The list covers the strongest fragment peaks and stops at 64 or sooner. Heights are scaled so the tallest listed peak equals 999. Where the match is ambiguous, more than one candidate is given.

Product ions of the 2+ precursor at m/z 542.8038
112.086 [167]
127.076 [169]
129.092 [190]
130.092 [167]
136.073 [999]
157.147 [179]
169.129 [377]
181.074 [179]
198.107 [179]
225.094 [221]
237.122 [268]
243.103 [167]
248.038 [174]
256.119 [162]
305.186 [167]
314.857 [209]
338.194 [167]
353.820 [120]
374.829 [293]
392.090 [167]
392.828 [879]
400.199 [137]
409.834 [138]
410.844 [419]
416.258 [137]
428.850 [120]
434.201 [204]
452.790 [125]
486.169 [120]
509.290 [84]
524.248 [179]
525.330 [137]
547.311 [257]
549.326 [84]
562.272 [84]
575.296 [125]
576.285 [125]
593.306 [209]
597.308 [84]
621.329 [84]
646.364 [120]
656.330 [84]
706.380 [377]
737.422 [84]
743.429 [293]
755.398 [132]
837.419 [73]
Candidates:
1. QNVPVLEGTK	0.90
Mods: none; Formula: C47H81N13O16; Calculated mass: 1083.5924 Da; Protein match: Transketolase (Cgl1574, Q8NQ65); Organism: Corynebacterium glutamicum; Order not shown by the fragments: Q1-V3, L6-E7, G8-K10
Annotated peaks: 225.094 [b2-H2O], 305.186 [y3], 547.311 [y5], 646.364 [y6], 743.429 [y7]

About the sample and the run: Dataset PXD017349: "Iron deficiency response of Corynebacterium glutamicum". The sample analysed here came from Corynebacterium glutamicum ATCC 13032. The study examines how the soil bacterium Corynebacterium glutamicum adjusts its proteome to iron limitation during growth in glucose minimal medium. Wild-type cells were grown with regular (36 µM) or low (1 µM) iron in biological triplicates, with technical replicates, and harvested in late exponential phase. They were analysed by shotgun nanoLC-MS/MS and SWATH-MS quantification. The sample: strain: ATCC 13032; genotype: wild type; material: cells; medium: glucose minimal medium; time: late exponential phase; treatment: regular iron; dose: 36 µM iron. For digestion, trypsin was used. Instrument for these spectra: TripleTOF 6600.